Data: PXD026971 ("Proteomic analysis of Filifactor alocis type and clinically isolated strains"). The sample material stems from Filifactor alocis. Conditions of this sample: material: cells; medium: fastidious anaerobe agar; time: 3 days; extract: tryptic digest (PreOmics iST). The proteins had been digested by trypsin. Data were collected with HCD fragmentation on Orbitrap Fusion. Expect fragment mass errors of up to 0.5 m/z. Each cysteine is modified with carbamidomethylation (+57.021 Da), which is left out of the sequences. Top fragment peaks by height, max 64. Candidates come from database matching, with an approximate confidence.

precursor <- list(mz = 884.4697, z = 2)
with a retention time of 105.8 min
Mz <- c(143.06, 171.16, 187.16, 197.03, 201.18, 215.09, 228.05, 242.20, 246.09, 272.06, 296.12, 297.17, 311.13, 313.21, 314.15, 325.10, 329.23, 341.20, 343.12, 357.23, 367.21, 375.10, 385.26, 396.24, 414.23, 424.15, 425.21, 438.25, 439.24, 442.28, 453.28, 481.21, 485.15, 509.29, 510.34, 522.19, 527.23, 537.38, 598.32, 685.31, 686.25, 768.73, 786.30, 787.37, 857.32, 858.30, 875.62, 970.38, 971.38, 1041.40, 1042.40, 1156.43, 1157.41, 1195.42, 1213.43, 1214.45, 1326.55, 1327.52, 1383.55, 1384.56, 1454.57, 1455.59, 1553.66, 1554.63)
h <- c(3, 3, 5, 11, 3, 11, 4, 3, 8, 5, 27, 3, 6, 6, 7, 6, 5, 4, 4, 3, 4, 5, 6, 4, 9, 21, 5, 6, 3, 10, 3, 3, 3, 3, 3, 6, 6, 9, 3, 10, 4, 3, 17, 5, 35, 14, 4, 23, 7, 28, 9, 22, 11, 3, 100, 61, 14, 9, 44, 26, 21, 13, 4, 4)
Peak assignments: y11 at 1213.43; y11 13C at 1214.45; y13 at 1383.55; y7 at 857.32; y9 at 1041.40; b3-H2O at 296.12; y13 13C at 1384.56; y8 at 970.38; y10 at 1156.43; b5-H2O at 424.15; y14 at 1454.57; y6 at 786.30; y12 at 1326.55; y7 13C at 858.30; y14 13C at 1455.59; b2-H2O at 197.03; b2 at 215.09; y10 13C at 1157.41; b5 at 442.28; y5 at 685.31; y9 13C at 1042.40; y12 13C at 1327.52; a5 at 414.23; y2 at 246.09; y8 13C at 971.38; b3 at 314.15; b4 at 385.26; y4 at 522.19; a6 at 527.23; b5-H2O 13C at 425.21; a2 at 187.16; y6 13C at 787.37; y3 at 375.10; y2-H2O at 228.05; y15 at 1553.66; y5 13C at 686.25; b4-H2O at 367.21; y15 13C at 1554.63; y11-H2O at 1195.42; a4 at 357.23
Ranked matches:
1. LTVAGIGDALATYFEAR	secure
Mass error: +2.6 ppm
Explained intensity: 87%
Protein: Glycerol dehydrogenase (HMPREF0389_00676, D6GPQ3)
Residues: 165-181
Stretches of unproven order: L1-T2, A16-R17